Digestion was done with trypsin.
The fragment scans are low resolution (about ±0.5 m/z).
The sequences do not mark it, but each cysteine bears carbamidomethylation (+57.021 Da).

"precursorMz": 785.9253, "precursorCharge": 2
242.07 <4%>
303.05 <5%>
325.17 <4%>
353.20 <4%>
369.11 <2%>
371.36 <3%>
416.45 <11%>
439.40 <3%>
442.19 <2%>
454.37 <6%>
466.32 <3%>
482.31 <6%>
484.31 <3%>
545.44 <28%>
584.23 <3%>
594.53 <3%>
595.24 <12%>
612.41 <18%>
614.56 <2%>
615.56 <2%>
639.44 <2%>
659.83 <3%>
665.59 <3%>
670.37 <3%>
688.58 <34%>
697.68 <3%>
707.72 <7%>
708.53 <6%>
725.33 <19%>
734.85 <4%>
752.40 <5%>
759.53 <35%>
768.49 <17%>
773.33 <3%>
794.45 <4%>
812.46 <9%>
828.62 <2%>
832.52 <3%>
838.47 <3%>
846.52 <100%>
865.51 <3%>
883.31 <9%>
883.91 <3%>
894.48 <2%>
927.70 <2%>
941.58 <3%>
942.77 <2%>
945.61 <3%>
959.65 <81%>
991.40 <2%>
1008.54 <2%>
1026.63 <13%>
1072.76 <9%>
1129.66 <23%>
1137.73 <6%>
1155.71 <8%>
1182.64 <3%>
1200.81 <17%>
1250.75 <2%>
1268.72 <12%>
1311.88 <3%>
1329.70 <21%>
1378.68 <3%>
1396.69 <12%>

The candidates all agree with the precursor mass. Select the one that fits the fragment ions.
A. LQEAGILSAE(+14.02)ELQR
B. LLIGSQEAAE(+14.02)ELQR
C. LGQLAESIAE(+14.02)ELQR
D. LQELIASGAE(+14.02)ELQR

Answer A: LQEAGILSAE(+14.02)ELQR. Matching the b and y ions to the spectrum gives 23 for A, 14 for B, 13 for C and 17 for D.

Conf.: 90%
Assigned peaks:
mz,ion
242.07,b2
353.20,b3-H2O
371.36,b3
416.45,y3
442.19,b4
482.31,b5-NH3
545.44,y4
594.53,b6-H2O
595.24,b6-NH3
612.41,b6
665.59,y12++
670.37,y5-H2O
688.58,y5
725.33,b7
759.53,y6
794.45,b8-H2O
812.46,b8
828.62,y7-H2O
846.52,y7
865.51,b9-H2O
883.31,b9
941.58,y8-H2O
959.65,y8
1008.54,b10-H2O
1026.63,b10
1072.76,y9
1129.66,y10
1137.73,b11-H2O
1155.71,b11
1182.64,y11-H2O
1200.81,y11
1250.75,b12-H2O
1268.72,b12
1311.88,y12-H2O
1329.70,y12
1378.68,b13-H2O
1396.69,b13